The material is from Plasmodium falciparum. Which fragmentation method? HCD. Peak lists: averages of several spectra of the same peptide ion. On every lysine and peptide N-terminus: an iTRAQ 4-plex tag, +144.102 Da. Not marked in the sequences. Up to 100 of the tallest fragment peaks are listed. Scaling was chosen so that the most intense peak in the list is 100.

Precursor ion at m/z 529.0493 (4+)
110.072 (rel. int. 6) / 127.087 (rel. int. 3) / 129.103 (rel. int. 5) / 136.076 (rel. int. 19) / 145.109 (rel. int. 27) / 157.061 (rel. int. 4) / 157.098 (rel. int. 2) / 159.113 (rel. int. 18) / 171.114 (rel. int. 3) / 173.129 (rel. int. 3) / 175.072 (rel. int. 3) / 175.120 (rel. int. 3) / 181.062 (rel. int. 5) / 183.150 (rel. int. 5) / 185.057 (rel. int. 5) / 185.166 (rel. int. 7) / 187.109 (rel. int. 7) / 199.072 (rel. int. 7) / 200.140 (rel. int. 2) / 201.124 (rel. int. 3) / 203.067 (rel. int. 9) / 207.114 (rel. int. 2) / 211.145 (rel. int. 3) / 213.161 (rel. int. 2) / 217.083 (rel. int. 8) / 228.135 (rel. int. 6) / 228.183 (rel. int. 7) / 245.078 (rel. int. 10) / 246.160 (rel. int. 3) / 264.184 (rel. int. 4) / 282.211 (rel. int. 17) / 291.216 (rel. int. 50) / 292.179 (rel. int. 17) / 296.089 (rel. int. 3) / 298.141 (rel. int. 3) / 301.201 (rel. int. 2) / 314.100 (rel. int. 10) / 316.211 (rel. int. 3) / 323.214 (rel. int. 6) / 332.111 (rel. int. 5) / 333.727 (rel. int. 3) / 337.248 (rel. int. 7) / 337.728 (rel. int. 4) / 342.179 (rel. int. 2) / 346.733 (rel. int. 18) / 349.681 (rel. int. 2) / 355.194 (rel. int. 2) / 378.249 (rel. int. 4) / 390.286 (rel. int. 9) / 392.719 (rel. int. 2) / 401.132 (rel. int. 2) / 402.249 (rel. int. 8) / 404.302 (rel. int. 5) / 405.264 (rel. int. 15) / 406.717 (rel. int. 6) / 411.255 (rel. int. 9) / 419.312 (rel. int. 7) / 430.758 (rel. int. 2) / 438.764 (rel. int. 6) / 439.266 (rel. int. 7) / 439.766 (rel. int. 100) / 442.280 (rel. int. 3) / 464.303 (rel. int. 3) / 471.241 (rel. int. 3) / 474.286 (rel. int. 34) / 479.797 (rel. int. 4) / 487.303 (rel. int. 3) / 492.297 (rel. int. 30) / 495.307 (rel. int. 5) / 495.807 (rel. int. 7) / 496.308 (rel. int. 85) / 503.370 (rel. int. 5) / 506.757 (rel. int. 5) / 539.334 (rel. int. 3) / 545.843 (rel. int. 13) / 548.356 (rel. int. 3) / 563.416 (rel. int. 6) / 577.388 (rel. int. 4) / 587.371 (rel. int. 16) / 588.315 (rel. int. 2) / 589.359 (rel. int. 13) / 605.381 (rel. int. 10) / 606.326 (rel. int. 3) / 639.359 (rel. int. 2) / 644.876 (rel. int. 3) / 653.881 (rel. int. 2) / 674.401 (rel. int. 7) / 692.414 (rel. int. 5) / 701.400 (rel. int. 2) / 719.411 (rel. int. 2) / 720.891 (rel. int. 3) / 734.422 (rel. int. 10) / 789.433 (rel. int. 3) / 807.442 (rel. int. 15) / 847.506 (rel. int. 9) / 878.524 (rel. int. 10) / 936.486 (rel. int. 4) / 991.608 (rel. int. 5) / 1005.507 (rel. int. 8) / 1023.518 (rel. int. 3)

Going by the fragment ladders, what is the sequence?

The precursor ion at m/z 529.0493 carries charge 4+, so its neutral mass is 2112.168 Da.

In the y series, reading runs from the C-terminus and begins at water plus a proton (19.018):
y1 291.216: +272.198 = K(+144.10)
y2 563.416: +272.200 = K(+144.10)
y 878.524: +315.108 = a gap consistent with E + W
y 991.608: +113.084 = L/I
MH+ exceeds the last y ion by 1121.57, corresponding to an unread stretch

We read the b series from the N-terminus, starting from a proton (1.007):
b1 292.179: +291.172 = F with the terminal +144.10
b2 405.264: +113.085 = L/I
b3 492.297: +87.033 = S
b4 605.381: +113.084 = L/I
b5 692.414: +87.033 = S
b6 807.442: +115.028 = D
b7 936.486: +129.044 = E
b8 1023.518: +87.032 = S

Between the cleavages of b 1023.518 and y 991.608, by the precursor mass: 99.06 = V

The steps fix FLSLSDESVL<gap 315.108>KK, where a mass stands for residues that they leave open. I and L are not distinguished.

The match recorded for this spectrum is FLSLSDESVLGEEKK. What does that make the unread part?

GEE accounts for the 315.108 gap (calc. 315.107).
The peptide's calculated mass is 2112.168 Da.

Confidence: very strong, 99%
Ions assigned: 291.22 y1; 563.42 y2; 282.21 y2(2+); 346.73 y3(2+); 411.26 y4(2+); 878.52 y5; 439.77 y5(2+); 991.61 y6; 496.31 y6(2+); 545.84 y7(2+); 589.36 y8(2+); 653.88 y9(2+); 292.18 b1; 405.26 b2; 492.30 b3; 605.38 b4; 692.41 b5; 807.44 b6; 936.49 b7; 1023.52 b8; 337.73 y3-H2O(2+); 402.25 y4-H2O(2+); 430.76 y5-H2O(2+); 487.30 y6-H2O(2+); 644.88 y9-H2O(2+); 474.29 b3-H2O; 587.37 b4-H2O; 674.40 b5-H2O; 789.43 b6-H2O; 1005.51 b8-H2O; 264.18 a1; 464.30 a3; 577.39 a4; 159.11 internal SV-CO; 171.11 internal LG; 173.13 internal LS-CO; 175.07 internal SD-CO; 185.06 internal SD-H2O; 185.17 internal VL-CO; 187.11 internal SV; 199.07 internal ES-H2O; 201.12 internal LS; 203.07 internal SD; 213.16 internal VL; 217.08 internal ES; 245.08 internal DE; 314.10 internal SDE-H2O; 332.11 internal SDE; 588.32 internal GEEK; 145.11 cleaved tag